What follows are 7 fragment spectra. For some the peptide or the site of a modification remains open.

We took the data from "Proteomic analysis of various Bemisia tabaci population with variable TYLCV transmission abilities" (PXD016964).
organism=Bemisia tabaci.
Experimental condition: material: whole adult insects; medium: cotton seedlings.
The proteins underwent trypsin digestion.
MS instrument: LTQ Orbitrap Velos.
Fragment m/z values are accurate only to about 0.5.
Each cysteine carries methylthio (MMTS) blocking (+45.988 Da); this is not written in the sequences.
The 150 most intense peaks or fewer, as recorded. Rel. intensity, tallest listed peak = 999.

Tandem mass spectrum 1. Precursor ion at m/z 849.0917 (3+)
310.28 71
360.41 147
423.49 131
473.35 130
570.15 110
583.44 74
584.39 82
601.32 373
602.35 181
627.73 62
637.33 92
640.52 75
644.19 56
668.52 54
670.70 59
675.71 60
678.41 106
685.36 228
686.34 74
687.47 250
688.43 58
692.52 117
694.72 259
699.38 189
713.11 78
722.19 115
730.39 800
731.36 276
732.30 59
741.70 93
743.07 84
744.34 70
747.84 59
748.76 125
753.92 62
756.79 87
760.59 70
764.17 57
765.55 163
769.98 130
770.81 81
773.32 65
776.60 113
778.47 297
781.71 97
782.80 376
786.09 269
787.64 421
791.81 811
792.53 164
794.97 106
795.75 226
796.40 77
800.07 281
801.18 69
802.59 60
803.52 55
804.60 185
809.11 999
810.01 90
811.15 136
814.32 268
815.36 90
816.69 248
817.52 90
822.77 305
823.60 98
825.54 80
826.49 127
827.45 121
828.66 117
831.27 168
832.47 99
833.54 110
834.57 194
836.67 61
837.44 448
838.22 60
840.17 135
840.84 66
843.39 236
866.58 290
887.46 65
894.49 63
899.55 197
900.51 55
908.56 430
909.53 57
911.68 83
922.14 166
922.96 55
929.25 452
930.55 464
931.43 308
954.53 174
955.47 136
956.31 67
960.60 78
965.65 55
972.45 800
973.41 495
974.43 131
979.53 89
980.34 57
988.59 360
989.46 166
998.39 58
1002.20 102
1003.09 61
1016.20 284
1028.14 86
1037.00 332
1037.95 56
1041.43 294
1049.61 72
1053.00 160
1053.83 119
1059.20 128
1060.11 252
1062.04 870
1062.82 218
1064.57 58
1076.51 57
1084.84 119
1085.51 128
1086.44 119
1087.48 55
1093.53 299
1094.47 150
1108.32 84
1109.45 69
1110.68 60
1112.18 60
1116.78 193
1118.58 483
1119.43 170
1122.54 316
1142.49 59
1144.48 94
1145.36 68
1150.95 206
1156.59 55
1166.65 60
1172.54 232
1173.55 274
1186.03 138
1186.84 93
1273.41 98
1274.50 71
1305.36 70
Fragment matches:
- y4, 473.35
- y5 +Q, 601.32
- y6 +E, 730.39
- y7 +I, 843.39
- y8 +E, 972.45
- y9 +I, 1085.51
- y10 +S, 1172.54
- y13 2+ +KQT, 765.55
- y14 2+ +S, 809.11
- y15 2+ +N(deam), 866.58
- y17 2+ +DE, 988.59
- y18 2+ +F, 1062.04
- y19 2+ +L, 1118.58
- y20 3+ +H, 791.81
- b6, 685.36
- b7 +E, 814.32
- b8 +N(deam), 929.25
- b10 +SK, 1144.48
- b12 2+ +QT, 687.47
- b14 2+ +SI, 787.64
- b16 2+ +EI, 908.56
- b18 2+ +EQ, 1037.00
- b19 2+ +L, 1093.53
- b21 2+ +NA, 1186.03
- b7-H2O, 796.40
- b9-H2O, 998.39
- y5 isotope, 602.35
- b6 isotope, 686.34
- y6 isotope, 731.36
- b7 isotope, 815.36
- y8 isotope, 973.41
- b10 isotope, 1145.36
Rank 1: ATHLFDEN(deam)SKQTSIEIEQLNAR
Certainty: almost certain, 98%
Explained intensity: 42%; Protein: Myosin tail domain-containing protein (BEMITA_LOCUS10627, A0A9P0ADE7); Observed mass: 2544.253 Da; Residues the ladder does not order: A1-T2, Q11-T12, N20-A21

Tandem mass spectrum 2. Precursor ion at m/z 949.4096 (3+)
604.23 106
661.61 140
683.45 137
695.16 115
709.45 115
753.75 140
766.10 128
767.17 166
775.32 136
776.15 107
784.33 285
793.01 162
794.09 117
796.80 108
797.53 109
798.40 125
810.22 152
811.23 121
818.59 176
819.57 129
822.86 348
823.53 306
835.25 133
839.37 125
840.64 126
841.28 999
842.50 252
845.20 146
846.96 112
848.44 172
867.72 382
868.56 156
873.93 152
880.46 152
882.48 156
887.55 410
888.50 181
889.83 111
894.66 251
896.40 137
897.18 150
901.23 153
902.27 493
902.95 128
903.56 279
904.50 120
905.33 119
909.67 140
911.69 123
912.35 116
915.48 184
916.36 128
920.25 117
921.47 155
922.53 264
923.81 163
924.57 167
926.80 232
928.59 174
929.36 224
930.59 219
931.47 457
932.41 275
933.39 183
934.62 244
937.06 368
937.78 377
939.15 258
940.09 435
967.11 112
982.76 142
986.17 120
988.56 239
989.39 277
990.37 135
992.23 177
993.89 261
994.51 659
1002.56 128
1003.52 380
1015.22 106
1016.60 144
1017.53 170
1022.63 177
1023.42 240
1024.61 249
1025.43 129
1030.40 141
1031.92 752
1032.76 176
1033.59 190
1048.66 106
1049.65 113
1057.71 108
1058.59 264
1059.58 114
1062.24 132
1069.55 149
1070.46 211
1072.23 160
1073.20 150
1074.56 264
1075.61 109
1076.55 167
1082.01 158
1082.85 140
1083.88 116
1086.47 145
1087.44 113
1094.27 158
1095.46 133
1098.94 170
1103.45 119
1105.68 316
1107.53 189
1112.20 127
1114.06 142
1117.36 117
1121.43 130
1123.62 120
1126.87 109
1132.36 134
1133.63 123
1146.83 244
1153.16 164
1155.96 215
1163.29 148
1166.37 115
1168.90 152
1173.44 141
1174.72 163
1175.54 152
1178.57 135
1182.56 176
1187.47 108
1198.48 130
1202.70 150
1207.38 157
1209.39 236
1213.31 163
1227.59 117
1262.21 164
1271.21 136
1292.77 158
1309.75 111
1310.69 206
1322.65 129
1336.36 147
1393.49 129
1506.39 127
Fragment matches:
- y6, 784.33
- y7 +G, 841.28
- y8 +V, 940.09
- y11 +DAT, 1227.59
- y19 2+, 1114.06
- b12, 1393.49
- b15 2+ +LID, 867.72
- b16 2+ +A, 903.56
- b18 2+ +TV, 1003.52
- b19 2+ +G, 1031.92
- b21 2+ +TF, 1155.96
- b23 2+ +DD, 1271.21
- b18-H2O 2+, 994.51
Rank 1: CGLN(deam)GKDDWEDLLIDATVGTFDDMR
Certainty: more likely than not, 70%
Observed mass: 2845.207 Da

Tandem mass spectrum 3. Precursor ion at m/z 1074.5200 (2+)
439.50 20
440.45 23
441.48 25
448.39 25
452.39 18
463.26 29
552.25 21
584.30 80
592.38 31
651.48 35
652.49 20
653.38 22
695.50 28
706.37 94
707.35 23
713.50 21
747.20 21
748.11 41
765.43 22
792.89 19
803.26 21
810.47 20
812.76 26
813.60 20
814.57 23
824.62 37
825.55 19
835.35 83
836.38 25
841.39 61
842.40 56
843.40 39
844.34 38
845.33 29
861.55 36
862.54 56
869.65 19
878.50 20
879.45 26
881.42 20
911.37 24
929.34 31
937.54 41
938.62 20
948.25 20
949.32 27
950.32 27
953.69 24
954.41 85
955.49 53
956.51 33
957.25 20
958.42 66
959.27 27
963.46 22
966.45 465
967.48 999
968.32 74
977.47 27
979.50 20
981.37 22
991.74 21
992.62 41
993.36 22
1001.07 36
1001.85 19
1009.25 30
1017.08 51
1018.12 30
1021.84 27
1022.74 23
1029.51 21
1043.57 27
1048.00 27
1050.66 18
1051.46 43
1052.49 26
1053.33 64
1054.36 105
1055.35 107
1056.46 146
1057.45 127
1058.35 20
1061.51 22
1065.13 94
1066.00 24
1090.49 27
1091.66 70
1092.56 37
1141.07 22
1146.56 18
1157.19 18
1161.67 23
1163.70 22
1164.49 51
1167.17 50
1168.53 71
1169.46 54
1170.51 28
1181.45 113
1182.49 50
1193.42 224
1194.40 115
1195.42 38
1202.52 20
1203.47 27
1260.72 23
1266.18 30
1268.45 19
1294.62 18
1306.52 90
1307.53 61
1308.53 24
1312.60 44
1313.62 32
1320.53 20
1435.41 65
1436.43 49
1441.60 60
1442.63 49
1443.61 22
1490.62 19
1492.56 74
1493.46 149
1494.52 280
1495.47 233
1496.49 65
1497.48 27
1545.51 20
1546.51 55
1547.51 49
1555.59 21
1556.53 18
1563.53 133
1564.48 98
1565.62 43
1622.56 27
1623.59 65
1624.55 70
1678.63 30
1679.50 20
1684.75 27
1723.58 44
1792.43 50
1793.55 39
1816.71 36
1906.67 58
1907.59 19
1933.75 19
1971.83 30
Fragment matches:
- y4, 463.26
- y5 +E, 592.38
- y6 +N, 706.37
- y7 +E, 835.35
- y8 +M, 966.45
- y10 +NI, 1193.42
- y11 +I, 1306.52
- y16 2+, 954.41
- b5, 584.30
- b6 +Q(deam), 713.50
- b15, 1816.71
- y8-NH3, 949.32
- y9-H2O, 1061.51
- b8-H2O, 937.54
- b9-H2O, 1051.46
- y6 isotope, 707.35
- y7 isotope, 836.38
- y10 isotope, 1194.40
- y11 isotope, 1307.53
Rank 1: IKINDQ(deam)EINIMENEMNAK
Certainty: about even, 50%
Alternative assignments: IKIN(deam)DQEINIMENEMNAK [less likely, 20%]; IKINDQEINIMENEMNAK selected as M+1 [less likely, 15%]; IKINDQEIN(deam)IMENEMNAK [less likely, 10%]
Observed mass: 2147.025 Da

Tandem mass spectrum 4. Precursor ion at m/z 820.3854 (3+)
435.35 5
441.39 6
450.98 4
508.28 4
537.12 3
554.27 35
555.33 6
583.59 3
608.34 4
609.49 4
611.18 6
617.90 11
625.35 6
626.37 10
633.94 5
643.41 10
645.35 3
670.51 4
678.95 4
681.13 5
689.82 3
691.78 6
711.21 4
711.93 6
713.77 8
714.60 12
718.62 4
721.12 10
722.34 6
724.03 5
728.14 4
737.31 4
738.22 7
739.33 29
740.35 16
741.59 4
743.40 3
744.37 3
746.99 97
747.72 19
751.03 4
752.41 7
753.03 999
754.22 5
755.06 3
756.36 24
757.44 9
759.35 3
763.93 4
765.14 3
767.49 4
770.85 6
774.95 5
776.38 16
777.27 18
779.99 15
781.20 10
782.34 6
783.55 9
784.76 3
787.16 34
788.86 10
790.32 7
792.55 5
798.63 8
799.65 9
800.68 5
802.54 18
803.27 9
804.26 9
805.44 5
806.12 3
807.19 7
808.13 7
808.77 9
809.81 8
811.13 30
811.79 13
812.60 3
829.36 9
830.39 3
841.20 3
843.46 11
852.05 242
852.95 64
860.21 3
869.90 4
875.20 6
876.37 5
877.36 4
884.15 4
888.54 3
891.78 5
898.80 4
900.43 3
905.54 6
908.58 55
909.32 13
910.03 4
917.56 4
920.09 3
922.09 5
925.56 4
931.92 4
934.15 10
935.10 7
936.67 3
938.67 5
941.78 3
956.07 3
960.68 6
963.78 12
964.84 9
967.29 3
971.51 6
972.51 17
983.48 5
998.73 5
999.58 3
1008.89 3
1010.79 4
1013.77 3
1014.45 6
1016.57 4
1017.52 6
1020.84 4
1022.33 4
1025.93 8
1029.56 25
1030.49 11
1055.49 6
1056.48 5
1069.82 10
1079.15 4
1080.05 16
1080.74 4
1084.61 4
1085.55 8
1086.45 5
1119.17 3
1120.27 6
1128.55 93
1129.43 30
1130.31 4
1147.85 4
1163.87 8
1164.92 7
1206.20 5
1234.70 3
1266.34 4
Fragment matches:
- y15 2+, 852.05
- y18 2+ +NQI, 1029.56
- y20 2+ +PT, 1128.55
- y20 3+, 753.03
- b7, 756.36
- y20-H2O 3+, 746.99
- b7 isotope, 757.44
Rank 1: MAPTNQIPQGWGYNAWSQSGHK selected as M+1
Certainty: highly likely, 90%
Explained intensity: 57%; Protein: C-type lectin domain-containing protein (BEMITA_LOCUS260, A0A9P0EVJ3); Observed mass: 2458.134 Da (M+1 peak); Residues the ladder does not order: M1-A2, P3-T4, N5-I7, P8-K22

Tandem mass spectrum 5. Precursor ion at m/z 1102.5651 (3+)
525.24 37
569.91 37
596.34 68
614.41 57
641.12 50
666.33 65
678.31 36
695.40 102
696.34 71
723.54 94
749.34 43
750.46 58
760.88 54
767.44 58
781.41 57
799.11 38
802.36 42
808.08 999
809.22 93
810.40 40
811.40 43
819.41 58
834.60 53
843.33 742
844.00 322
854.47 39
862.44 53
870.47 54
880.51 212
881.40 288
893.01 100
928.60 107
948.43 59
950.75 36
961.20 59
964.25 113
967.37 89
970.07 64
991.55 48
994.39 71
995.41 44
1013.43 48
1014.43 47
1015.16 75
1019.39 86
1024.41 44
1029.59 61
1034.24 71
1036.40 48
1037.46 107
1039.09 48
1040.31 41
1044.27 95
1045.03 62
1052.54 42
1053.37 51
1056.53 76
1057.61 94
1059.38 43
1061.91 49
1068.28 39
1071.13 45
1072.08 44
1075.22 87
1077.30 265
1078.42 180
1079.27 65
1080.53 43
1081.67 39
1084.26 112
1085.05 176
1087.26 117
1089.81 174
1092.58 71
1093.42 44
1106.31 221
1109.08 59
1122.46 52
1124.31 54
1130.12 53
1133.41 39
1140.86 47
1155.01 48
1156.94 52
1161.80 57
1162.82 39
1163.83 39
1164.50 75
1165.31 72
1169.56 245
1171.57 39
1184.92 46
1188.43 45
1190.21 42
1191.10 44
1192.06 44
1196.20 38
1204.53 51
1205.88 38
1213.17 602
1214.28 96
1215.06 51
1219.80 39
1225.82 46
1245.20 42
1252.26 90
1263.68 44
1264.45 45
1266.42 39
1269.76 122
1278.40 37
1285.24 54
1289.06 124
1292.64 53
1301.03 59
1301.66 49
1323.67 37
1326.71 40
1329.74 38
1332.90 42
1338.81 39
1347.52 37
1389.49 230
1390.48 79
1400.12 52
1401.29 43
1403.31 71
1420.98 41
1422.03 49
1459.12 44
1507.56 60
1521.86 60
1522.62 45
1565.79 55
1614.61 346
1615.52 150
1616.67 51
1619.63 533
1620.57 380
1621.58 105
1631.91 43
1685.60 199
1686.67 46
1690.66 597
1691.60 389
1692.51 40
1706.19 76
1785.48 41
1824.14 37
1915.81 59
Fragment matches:
- y7, 881.40
- y8 +I, 994.39
- y12, 1389.49
- y12 2+, 695.40
- y14 +PQ, 1614.61
- y14 2+, 808.08
- y15 +A, 1685.60
- y15 2+, 843.33
- y16 2+ +V, 893.01
- y17 2+ +A, 928.60
- y21 2+, 1169.56
- y22 2+ +S, 1213.17
- y23 2+ +I, 1269.76
- b9, 967.37
- b15, 1619.63
- b16 +A, 1690.66
- b18 +PQ, 1915.81
- b10-H2O, 1077.30
- y8 isotope, 995.41
- b10-H2O isotope, 1078.42
- y12 isotope, 1390.48
- y14 isotope, 1615.52
- b15 isotope, 1620.57
- y15 isotope, 1686.67
- b16 isotope, 1691.60
Rank 1: ALEPQDLISQPEQAVAPQPQGLISQSEQFR selected as M+1
Certainty: highly likely, 90%
Explained intensity: 47%; Protein: Uncharacterized protein (BEMITA_LOCUS10395, A0A9P0G2P0); Observed mass: 3304.673 Da (M+1 peak); Residues the ladder does not order: A1-L7, Q10-Q13, P17-Q18, P19-L22, S24-R30

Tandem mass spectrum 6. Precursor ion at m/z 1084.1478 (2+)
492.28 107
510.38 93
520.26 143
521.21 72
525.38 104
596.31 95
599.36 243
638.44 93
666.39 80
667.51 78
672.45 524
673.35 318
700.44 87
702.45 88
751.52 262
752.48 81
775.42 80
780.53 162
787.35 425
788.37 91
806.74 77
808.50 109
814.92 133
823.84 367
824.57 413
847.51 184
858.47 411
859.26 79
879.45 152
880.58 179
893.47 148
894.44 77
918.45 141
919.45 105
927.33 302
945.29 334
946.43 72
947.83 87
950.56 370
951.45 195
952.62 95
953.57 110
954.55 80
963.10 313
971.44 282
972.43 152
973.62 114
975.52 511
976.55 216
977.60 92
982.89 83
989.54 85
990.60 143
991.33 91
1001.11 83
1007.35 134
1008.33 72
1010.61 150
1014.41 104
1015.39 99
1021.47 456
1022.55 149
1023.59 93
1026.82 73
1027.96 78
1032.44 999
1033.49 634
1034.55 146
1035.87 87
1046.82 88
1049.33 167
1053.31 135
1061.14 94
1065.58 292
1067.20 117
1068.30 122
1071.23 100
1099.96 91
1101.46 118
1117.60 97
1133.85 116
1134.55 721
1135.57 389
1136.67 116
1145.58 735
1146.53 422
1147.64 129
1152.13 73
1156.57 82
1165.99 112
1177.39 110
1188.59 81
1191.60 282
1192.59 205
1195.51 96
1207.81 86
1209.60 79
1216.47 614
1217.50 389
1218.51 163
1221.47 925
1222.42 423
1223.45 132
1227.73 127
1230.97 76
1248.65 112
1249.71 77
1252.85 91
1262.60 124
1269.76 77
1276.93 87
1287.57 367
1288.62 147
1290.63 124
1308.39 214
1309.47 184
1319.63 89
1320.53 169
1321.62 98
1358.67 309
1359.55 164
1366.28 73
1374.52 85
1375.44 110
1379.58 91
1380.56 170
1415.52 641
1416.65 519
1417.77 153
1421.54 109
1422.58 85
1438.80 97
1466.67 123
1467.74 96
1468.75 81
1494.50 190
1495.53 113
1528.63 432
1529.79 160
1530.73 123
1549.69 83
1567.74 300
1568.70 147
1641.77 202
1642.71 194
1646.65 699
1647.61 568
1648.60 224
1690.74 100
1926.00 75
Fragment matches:
- y5, 599.36
- y6 +T, 700.44
- y7 +F, 847.51
- y8 +A, 918.45
- y9 +G, 975.52
- y10 +G, 1032.44
- y11 +I, 1145.58
- y12 +A, 1216.47
- y13 +A, 1287.57
- y14 +A, 1358.67
- y15 +G, 1415.52
- y16 +I, 1528.63
- y17 +I, 1641.77
- y20 2+ +PSV, 963.10
- y21 2+ +K, 1026.82
- b5, 525.38
- b6 +I, 638.44
- b7 +I, 751.52
- b8 +G, 808.50
- b9 +A, 879.45
- b10 +A, 950.56
- b11 +A, 1021.47
- b12 +I, 1134.55
- b13 +G, 1191.60
- b14 +G, 1248.65
- b15 +A, 1319.63
- b16 +F, 1466.67
- b17 +T, 1567.74
- y10-H2O, 1014.41
- y13-H2O, 1269.76
- b12-NH3, 1117.60
- b17-H2O, 1549.69
- b7 isotope, 752.48
- y8 isotope, 919.45
- b10 isotope, 951.45
- y9 isotope, 976.55
- b11 isotope, 1022.55
- y10 isotope, 1033.49
- b12 isotope, 1135.57
- y11 isotope, 1146.53
- b13 isotope, 1192.59
- y12 isotope, 1217.50
- b14 isotope, 1249.71
- y13 isotope, 1288.62
- y14 isotope, 1359.55
- y15 isotope, 1416.65
- b16 isotope, 1467.74
- y16 isotope, 1529.79
- b17 isotope, 1568.70
- y17 isotope, 1642.71
Rank 1: IKPSVIIGAAAIGGAFTPEILK selected as M+1
Certainty: almost certain, 99%
Explained intensity: 46%; Protein: Malic enzyme (BEMITA_LOCUS8303, A0A9P0F2S2); Observed mass: 2166.281 Da (M+1 peak); Residues the ladder does not order: P3-V5, P18-K22

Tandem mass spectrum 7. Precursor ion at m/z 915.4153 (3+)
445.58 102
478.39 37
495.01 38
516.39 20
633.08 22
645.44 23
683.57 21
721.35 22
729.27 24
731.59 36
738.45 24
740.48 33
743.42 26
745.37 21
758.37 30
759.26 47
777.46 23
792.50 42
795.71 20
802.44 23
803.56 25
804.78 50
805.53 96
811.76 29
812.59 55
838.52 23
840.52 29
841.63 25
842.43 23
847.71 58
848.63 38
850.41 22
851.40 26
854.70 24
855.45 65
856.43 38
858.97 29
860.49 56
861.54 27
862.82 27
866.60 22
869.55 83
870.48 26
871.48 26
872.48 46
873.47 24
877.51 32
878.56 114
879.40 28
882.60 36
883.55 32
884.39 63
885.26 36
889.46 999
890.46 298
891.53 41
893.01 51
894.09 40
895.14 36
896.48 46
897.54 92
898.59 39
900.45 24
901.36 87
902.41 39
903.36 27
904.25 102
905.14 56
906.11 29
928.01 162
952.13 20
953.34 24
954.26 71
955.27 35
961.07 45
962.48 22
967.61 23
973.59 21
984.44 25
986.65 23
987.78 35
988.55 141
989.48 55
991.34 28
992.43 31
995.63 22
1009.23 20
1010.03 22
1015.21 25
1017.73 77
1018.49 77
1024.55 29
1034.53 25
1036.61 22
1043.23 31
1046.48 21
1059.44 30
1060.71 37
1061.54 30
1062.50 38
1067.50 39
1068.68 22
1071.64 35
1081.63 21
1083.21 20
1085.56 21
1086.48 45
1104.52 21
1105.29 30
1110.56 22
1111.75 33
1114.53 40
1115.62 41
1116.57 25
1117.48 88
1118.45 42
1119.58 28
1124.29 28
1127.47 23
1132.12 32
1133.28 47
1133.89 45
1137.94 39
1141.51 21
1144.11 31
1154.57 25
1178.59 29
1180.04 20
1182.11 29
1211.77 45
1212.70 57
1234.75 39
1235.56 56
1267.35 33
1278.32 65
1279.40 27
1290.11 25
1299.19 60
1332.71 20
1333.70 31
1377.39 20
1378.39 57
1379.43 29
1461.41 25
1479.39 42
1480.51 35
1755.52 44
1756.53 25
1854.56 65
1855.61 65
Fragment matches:
- y4, 516.39
- y5 +E, 645.44
- y7 +PF, 889.46
- y7 2+, 445.58
- y8 +V, 988.55
- y9 +E, 1117.48
- b7, 901.36
- b14 2+, 878.56
- b15 2+ +V, 928.01
- b14-H2O 2+, 869.55
- y7 isotope, 890.46
- b7 isotope, 902.41
- y8 isotope, 989.48
- y9 isotope, 1118.45
Rank 1: CTLNPYYNESFTFEVPFEQIQK selected as M+1
Certainty: highly likely, 85%
Explained intensity: 32%; Protein: C2 domain-containing protein (BEMITA_LOCUS6236, A0A9P0AB91); Observed mass: 2743.224 Da (M+1 peak); Residues the ladder does not order: C1-Y7, N8-F13, P16-F17, Q19-K22